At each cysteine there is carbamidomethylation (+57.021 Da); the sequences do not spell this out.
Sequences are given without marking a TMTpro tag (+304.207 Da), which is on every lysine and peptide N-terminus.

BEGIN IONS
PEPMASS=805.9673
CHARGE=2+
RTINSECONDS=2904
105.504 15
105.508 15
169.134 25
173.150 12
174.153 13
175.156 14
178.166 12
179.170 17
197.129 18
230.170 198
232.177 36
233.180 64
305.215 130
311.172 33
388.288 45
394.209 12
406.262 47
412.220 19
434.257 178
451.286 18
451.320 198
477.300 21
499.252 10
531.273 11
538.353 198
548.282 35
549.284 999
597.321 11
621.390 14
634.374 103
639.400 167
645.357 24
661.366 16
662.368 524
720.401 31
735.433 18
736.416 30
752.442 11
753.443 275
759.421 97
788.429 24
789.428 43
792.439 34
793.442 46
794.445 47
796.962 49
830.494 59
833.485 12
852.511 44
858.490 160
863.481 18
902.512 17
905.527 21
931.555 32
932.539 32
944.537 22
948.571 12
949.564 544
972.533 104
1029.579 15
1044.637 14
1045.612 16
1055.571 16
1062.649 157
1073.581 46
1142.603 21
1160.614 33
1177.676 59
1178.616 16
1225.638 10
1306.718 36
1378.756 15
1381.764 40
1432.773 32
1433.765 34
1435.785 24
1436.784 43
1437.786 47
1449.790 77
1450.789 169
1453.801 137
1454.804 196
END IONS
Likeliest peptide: EDLPVNTSK - 0.99
PTMs: only the fixed ones | Molecular formula: C58[13C]14H121N13[15N]4O23 | Mass error: +1.7 ppm | Matched intensity: 72% | Bonds covered: 8 of 8 | Order taken from the database: none
Ions assigned: 169.134 (internal PV-CO), 197.129 (internal PV), 305.215 (cleaved tag), 311.172 (internal PVN), 406.262 (a1), 412.220 (internal PVNT), 434.257 (b1), 451.320 (y1), 499.252 (internal PVNTS), 531.273 (b2-H2O), 538.353 (y2), 549.284 (b2), 621.390 (y3-H2O), 634.374 (a3), 639.400 (y3), 662.368 (b3), 735.433 (y4-H2O), 736.416 (y4-NH3), 753.443 (y4), 759.421 (b4), 796.962 (prec-H2O++), 830.494 (a5), 852.511 (y5), 858.490 (b5), 931.555 (y6-H2O), 932.539 (y6-NH3), 944.537 (a6), 949.564 (y6), 972.533 (b6), 1044.637 (y7-H2O), 1045.612 (y7-NH3), 1055.571 (b7-H2O), 1062.649 (y7), 1073.581 (b7), 1142.603 (b8-H2O), 1160.614 (b8), 1177.676 (y8)

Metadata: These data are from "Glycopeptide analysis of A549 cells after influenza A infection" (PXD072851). The sample: organism: Homo sapiens; influenza A virus; strain: A549; material: cells; fraction: F13. The sample was digested using trypsin. The fragments were produced by HCD.